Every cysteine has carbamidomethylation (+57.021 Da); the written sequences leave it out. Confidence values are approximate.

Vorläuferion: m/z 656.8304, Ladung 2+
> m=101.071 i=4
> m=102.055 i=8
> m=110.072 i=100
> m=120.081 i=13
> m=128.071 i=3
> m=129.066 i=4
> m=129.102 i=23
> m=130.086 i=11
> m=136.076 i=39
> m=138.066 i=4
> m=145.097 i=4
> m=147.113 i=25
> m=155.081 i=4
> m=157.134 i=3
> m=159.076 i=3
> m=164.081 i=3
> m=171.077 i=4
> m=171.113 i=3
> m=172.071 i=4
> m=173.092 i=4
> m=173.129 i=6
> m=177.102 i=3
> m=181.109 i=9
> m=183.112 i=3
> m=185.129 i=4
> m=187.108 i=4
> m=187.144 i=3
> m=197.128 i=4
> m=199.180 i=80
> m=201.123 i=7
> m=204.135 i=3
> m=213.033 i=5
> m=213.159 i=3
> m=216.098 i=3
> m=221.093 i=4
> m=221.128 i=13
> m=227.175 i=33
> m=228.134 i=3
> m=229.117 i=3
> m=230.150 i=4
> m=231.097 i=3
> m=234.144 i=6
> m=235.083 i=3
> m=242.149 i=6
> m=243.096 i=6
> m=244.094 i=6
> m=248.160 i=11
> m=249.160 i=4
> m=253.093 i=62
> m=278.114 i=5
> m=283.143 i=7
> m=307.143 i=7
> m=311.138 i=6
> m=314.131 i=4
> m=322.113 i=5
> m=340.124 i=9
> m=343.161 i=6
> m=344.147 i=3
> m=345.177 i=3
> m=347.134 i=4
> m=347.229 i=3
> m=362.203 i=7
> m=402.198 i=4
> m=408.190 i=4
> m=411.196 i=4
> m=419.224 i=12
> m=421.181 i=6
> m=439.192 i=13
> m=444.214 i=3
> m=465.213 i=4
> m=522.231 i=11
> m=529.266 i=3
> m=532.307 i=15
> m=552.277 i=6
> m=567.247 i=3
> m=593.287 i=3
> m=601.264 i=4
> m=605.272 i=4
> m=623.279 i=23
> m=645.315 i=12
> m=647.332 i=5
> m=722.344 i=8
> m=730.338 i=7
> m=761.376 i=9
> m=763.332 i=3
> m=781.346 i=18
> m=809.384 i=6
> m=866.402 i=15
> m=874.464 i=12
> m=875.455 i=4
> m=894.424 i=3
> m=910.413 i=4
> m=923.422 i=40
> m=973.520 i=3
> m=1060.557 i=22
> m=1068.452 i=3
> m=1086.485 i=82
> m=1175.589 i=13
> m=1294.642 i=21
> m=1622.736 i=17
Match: HDSVINDLGNTK
How sure: high, 99%
Other candidates: none
Modifications: none | Chemical formula: C54H89N17O21 | Share of listed intensity explained: 39% | Source protein: EMILIN-1b precursor (emilin1b, A0A8M1NAR4) | Location: 705-716 | Organism: Danio rerio | Neutral mass: 1311.646 Da | Residues the ladder does not order: none
Annotation:
m/z 147.113: y1
m/z 248.160: y2
m/z 362.203: y3
m/z 419.224: y4
m/z 532.307: y5
m/z 647.332: y6
m/z 761.376: y7
m/z 874.464: y8
m/z 973.520: y9
m/z 1060.557: y10
m/z 1175.589: y11
m/z 253.093: b2
m/z 340.124: b3
m/z 439.192: b4
m/z 552.277: b5
m/z 781.346: b7
m/z 894.424: b8
m/z 129.102: y1-18
m/z 130.086: y1-17
m/z 230.150: y2-18
m/z 345.177: y3-17
m/z 402.198: y4-17
m/z 235.083: b2-18
m/z 322.113: b3-18
m/z 421.181: b4-18
m/z 763.332: b7-18
m/z 411.196: a4
m/z 343.161: internal IND
m/z 110.072: imm. H

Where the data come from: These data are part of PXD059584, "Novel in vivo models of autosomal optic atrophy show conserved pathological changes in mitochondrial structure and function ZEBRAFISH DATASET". Sampled organism(s): Danio rerio. Sample conditions: material: larval heads. Enzyme used for proteolysis: trypsin. Instrument used: Q Exactive. The peak lists were processed by MaxQuant, which moves fragments of known charge to their 1+ m/z.